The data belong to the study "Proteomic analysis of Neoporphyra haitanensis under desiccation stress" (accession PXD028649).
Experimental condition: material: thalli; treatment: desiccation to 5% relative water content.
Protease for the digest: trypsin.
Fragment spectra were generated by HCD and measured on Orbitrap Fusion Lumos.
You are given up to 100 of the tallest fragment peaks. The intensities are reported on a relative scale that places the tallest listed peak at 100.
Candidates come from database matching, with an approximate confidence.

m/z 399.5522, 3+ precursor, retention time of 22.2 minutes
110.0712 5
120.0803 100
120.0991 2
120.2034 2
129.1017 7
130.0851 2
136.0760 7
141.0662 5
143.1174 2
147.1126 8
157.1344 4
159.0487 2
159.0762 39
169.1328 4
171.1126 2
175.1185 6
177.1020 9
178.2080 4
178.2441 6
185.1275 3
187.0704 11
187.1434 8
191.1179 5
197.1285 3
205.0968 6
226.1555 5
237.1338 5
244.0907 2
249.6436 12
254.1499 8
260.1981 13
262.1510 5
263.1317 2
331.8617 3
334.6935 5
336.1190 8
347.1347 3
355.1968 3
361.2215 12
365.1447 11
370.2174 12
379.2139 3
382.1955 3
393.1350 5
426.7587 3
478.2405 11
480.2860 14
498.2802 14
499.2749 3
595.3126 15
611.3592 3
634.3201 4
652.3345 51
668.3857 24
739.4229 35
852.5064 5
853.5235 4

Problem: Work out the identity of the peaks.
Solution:
m/z 175.12: y1 +R
m/z 262.15: y2 +S
m/z 361.22: y3 +V
m/z 498.28: y4 +H
m/z 249.64: y4²⁺
m/z 611.36: y5 +L
m/z 668.39: y6 +G
m/z 334.69: y6²⁺
m/z 739.42: y7 +A
m/z 370.22: y7²⁺
m/z 852.51: y8 +I
m/z 426.76: y8²⁺
m/z 187.07: b2 +DA
m/z 244.09: b3 +G
m/z 159.08: a2
m/z 110.07: immonium H

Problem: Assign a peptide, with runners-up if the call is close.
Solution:
#1 DAGTIAGLHVSR (almost certain)

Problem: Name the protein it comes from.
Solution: Uncharacterized protein (I4F81_002479, A0ACC3BQT9, Pyropia yezoensis), residues 167 to 178 (shared; other genes: 2).

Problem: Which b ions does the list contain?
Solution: b2 and b3.

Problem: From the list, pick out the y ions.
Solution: y1, y2, y3, y4, y5, y6, y7 and y8.